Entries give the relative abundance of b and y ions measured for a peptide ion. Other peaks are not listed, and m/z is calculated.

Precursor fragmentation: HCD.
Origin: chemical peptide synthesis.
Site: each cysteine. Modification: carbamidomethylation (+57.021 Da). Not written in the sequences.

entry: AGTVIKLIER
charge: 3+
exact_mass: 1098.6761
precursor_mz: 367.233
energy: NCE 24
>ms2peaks
129.066	14.0 [b(2)]
175.119	11.0 [y(1)]
230.114	5.0 [b(3)]
265.668	4.0 [y(4)++]
304.162	18.0 [y(2)]
329.182	2.0 [b(4)]
329.716	21.0 [y(5)++]
386.258	47.0 [y(6)++]
417.246	37.0 [y(3)]
435.792	39.0 [y(7)++]
486.316	42.0 [y(8)++]
514.827	100.0 [y(9)++]
530.330	61.0 [y(4)]
658.425	56.0 [y(5)]
683.445	2.0 [b(7)]
771.509	33.0 [y(6)]
870.577	3.0 [y(7)]
$$$$

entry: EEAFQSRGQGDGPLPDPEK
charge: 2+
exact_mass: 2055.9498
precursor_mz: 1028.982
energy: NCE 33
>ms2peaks
147.113	9.0 [y(1)]
259.092	6.0 [b(2)]
276.155	5.0 [y(2)]
330.130	4.0 [b(3)]
373.208	100.0 [y(3)]
477.198	15.0 [b(4)]
488.235	2.0 [y(4)]
585.288	38.0 [y(5)]
631.773	1.0 [b(12)++]
692.289	27.0 [b(6)]
698.372	43.0 [y(6)]
726.857	12.0 [y(14)++]
795.425	2.0 [y(7)]
848.390	2.0 [b(7)]
852.446	30.0 [y(8)]
864.421	15.0 [y(16)++]
899.940	49.0 [y(17)++]
964.461	17.0 [y(18)++]
967.473	5.0 [y(9)]
1024.495	4.0 [y(10)]
1033.470	4.0 [b(9)]
1090.491	2.0 [b(10)]
1152.553	11.0 [y(11)]
1205.518	44.0 [b(11)]
1209.575	1.0 [y(12)]
1262.540	5.0 [b(12)]
1359.592	7.0 [b(13)]
1365.676	57.0 [y(13)]
1472.676	16.0 [b(14)]
1684.756	11.0 [b(16)]
$$$$

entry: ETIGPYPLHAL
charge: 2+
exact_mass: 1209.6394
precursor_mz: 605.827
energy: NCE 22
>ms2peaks
132.102	2.0 [y(1)]
203.139	3.0 [y(2)]
231.098	20.0 [b(2)]
340.198	10.0 [y(3)]
344.182	10.0 [b(3)]
401.203	17.0 [b(4)]
405.729	33.0 [y(7)++]
434.240	45.0 [y(8)++]
453.282	2.0 [y(4)]
490.782	51.0 [y(9)++]
504.761	1.0 [b(9)++]
540.280	5.0 [b(10)++]
541.306	5.0 [y(10)++]
550.335	81.0 [y(5)]
661.319	6.0 [b(6)]
713.398	8.0 [y(6)]
810.451	70.0 [y(7)]
867.472	100.0 [y(8)]
871.456	1.0 [b(8)]
980.556	20.0 [y(9)]
1008.515	2.0 [b(9)]
$$$$

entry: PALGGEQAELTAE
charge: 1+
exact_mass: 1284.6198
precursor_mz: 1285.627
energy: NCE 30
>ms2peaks
169.097	14.0 [b(2)]
282.181	17.0 [b(3)]
320.145	4.0 [y(3)]
339.203	15.0 [b(4)]
396.224	10.0 [b(5)]
525.267	55.0 [b(6)]
653.325	54.0 [b(7)]
724.362	52.0 [b(8)]
853.405	100.0 [b(9)]
966.489	47.0 [b(10)]
1067.537	15.0 [b(11)]
1138.574	7.0 [b(12)]
$$$$

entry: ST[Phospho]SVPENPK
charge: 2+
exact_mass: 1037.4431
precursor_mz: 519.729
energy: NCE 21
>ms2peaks
244.166	4.0 [y(2)]
269.053	9.0 [b(2)]
292.656	2.0 [y(5)++]
356.085	1.0 [b(3)]
358.208	2.0 [y(3)]
455.154	18.0 [b(4)]
487.251	1.0 [y(4)]
584.304	100.0 [y(5)]
683.372	8.0 [y(6)]
770.404	18.0 [y(7)]
$$$$

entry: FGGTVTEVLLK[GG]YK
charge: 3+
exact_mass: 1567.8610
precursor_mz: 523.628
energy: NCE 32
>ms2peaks
147.113	9.0 [y(1)]
205.097	6.0 [b(2)]
262.119	3.0 [b(3)]
310.176	27.0 [y(2)]
333.203	5.0 [y(4)++]
363.166	7.0 [b(4)]
389.745	5.0 [y(5)++]
439.279	2.0 [y(6)++]
462.235	7.0 [b(5)]
552.314	74.0 [y(3)]
563.282	4.0 [b(6)]
665.398	100.0 [y(4)]
692.325	26.0 [b(7)]
778.482	70.0 [y(5)]
791.393	16.0 [b(8)]
877.551	23.0 [y(6)]
904.477	3.0 [b(9)]
1006.593	9.0 [y(7)]
1107.641	8.0 [y(8)]
$$$$

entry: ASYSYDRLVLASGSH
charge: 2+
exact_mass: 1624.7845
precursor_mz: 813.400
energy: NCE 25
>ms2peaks
156.077	100.0 [y(1)]
243.109	21.0 [y(2)]
300.130	30.0 [y(3)]
387.162	55.0 [y(4)]
458.199	36.0 [y(5)]
470.272	6.0 [y(9)++]
571.283	32.0 [y(6)]
584.803	4.0 [b(10)++]
652.833	9.0 [y(12)++]
670.352	5.0 [y(7)]
687.262	6.0 [b(6)]
734.365	16.0 [y(13)++]
777.881	10.0 [y(14)++]
783.436	3.0 [y(8)]
843.363	4.0 [b(7)]
939.537	13.0 [y(9)]
956.447	6.0 [b(8)]
1054.564	3.0 [y(10)]
1055.516	38.0 [b(9)]
1168.600	39.0 [b(10)]
1217.627	5.0 [y(11)]
1239.637	44.0 [b(11)]
1326.669	21.0 [b(12)]
1383.690	16.0 [b(13)]
1470.722	55.0 [b(14)]
$$$$

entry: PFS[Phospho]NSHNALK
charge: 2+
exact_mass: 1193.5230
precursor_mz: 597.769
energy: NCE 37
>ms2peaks
147.113	100.0 [y(1)]
245.128	27.0 [b(2)]
260.197	30.0 [y(2)]
331.234	12.0 [y(3)]
375.634	21.0 [b(6)++]
432.655	75.0 [b(7)++]
445.277	20.0 [y(4)]
468.174	16.0 [b(8)++]
582.336	14.0 [y(5)]
669.368	13.0 [y(6)]
783.411	14.0 [y(7)]
950.409	15.0 [y(8)]
$$$$